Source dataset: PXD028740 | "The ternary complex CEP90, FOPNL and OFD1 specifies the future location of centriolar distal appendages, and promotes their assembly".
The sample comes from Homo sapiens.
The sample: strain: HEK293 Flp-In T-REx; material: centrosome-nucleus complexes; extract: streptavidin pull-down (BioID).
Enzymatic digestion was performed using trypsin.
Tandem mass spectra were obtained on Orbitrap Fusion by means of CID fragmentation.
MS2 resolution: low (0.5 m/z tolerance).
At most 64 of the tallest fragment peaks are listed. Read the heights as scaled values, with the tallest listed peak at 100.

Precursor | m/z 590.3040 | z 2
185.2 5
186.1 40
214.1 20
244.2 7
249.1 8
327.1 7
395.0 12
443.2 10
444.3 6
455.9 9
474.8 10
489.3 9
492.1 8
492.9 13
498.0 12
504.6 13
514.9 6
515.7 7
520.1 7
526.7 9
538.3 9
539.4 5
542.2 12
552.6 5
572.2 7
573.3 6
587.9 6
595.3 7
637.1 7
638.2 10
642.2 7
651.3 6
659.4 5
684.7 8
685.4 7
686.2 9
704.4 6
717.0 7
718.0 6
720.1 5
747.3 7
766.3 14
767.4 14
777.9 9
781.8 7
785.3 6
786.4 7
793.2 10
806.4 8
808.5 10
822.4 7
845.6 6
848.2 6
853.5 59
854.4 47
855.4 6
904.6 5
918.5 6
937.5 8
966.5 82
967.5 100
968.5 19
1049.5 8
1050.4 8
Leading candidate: NVLSDISEFR
Reliability: 99%
PTMs: none
Formula: C51H82N14O18
Monoisotopic mass: 1178.5932 Da
Backbone bonds with an ion: 5 of 9
Species: Homo sapiens
Order taken from the database: N1-V2, S7-R10
Matched peaks: 538.3 = y4 | 651.3 = y5 | 766.3 = y6 | 853.5 = y7 | 966.5 = y8 | 214.1 = b2 | 327.1 = b3 | 474.8 = y8-H2O++ | 186.1 = a2